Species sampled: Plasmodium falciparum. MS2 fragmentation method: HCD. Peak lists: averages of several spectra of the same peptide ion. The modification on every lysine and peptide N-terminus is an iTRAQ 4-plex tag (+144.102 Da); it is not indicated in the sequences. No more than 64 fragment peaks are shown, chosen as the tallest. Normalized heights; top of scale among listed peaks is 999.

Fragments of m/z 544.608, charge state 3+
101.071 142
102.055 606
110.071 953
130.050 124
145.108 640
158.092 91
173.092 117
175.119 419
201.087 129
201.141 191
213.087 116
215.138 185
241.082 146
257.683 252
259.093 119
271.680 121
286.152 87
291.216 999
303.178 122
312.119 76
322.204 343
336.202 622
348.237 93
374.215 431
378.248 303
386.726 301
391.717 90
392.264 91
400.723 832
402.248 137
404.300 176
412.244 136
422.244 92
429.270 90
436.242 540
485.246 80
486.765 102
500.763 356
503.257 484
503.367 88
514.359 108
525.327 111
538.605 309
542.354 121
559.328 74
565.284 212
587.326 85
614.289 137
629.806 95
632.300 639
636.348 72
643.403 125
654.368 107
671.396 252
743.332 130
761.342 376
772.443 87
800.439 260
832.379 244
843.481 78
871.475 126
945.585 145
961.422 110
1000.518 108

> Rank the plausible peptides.
RQLEEAEEEAQR
Reliability: confident, 99%

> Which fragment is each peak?
mz,ion
400.723,b5^2
145.108,tag ion
632.300,y5
336.202,b4^2
102.055,imm(E)
436.242,b6^2
503.257,y4
374.215,y3
175.119,y1
761.342,y6
500.763,b7^2
538.605,prec-H2O^3
800.439,b5
671.396,b4
832.379,y7
565.284,b8^2
215.138,b2^2
241.082,internal EE-H2O
101.071,imm(Q)
614.289,y5-H2O
412.244,b2-NH3
743.332,y6-H2O
201.087,internal EA
871.475,b6
643.403,a4
303.178,y2
271.680,b3^2
542.354,b3
259.093,internal EE
173.092,internal EA-CO
525.327,b3-NH3
961.422,y8
514.359,a3
1000.518,b7
654.368,b4-NH3
629.806,b9^2
158.092,y1-NH3
391.717,b5-H2O^2
429.270,b2
772.443,a5
286.152,y2-NH3
485.246,y4-H2O
843.481,a6